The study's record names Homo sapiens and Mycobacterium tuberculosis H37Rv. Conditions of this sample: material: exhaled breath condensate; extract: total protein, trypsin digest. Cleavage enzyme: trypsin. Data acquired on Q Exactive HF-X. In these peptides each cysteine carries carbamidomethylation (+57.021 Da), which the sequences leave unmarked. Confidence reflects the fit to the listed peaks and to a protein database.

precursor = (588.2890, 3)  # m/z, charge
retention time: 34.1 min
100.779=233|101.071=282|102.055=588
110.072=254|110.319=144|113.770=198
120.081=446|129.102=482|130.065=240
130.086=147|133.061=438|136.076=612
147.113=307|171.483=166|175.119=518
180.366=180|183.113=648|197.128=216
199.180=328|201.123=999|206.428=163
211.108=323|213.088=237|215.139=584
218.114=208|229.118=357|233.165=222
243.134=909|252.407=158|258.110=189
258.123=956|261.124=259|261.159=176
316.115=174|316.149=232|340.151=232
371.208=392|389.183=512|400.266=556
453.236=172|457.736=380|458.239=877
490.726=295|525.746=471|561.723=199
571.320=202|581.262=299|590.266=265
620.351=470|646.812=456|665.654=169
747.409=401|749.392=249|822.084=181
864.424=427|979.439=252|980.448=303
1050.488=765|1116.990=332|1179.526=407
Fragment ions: 102.055: a1, 136.076: Imm-Y, 175.119: y1, 201.123: a2, 211.108: b2-H2O, 229.118: b2, 316.115: internal EAD, 340.151: b3-H2O, 400.266: y3, 453.236: b4-H2O, 525.746: y9^2, 581.262: y10-H2O^2, 590.266: y10^2, 620.351: y5, 646.812: y11^2, 749.392: y6, 864.424: y7, 979.439: y8, 980.448: y8+i, 1050.488: y9, 1179.526: y10
Suggested sequence: EVEILEADDEGYPKR - 0.99
Elemental formula: C76H119N19O29
Share of listed intensity explained: 41%
From protein: Conserved protein TB16.3 (TB16.3, O53519)
Species: Mycobacterium tuberculosis
Measured neutral mass: 1761.845 Da